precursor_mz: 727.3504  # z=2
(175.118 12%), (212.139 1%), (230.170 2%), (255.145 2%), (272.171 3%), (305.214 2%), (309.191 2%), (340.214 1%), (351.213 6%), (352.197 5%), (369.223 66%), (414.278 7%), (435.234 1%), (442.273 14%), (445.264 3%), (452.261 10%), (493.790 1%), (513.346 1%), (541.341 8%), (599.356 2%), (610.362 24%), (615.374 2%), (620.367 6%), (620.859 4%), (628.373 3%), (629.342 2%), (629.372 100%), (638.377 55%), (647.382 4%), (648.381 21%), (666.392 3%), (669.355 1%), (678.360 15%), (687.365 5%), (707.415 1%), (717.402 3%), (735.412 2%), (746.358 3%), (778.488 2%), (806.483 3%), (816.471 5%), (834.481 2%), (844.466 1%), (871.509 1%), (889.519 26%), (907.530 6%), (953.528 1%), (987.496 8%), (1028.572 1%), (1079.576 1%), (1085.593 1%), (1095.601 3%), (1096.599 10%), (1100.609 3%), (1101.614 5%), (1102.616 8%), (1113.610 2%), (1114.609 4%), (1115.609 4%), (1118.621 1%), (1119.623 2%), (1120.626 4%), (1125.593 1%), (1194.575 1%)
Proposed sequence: [TMTpro]-HVS[Phospho]PVT[Phospho]PPR
Reliability: 99%
Chemical formula: C52[13C]7H99N15[15N]2O21P2
Intensity explained: 41%
Observed mass: 1452.686 Da
Peaks accounted for:
175.118 → y1+ +R
272.171 → y2+ +P
369.223 → y3+ +P
746.358 → y6+ +PVT[Phospho]
442.273 → b1+ +[TMTpro]-H
541.341 → b2+ +V
255.145 → y2-NH3+
351.213 → y3-H2O+
352.197 → y3-NH3+
452.261 → y4-H3PO4+
648.381 → y6-H3PO4+
610.362 → b3-H3PO4+
707.415 → b4-H3PO4+
806.483 → b5-H3PO4+
987.496 → b6-H3PO4+
414.278 → a1+
513.346 → a2+
678.360 → precursor-H3PO4++
305.214 → tag ion

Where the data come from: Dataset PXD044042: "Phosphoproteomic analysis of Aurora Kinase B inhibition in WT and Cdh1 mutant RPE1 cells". Taxonomy: Homo sapiens. Recorded for this sample: strain: RPE1; material: cells; tmt mix: wild type and Cdh1 mutant, barasertib and untreated. Protein digestion was performed with trypsin. Instrument and fragmentation method: Orbitrap Eclipse, HCD.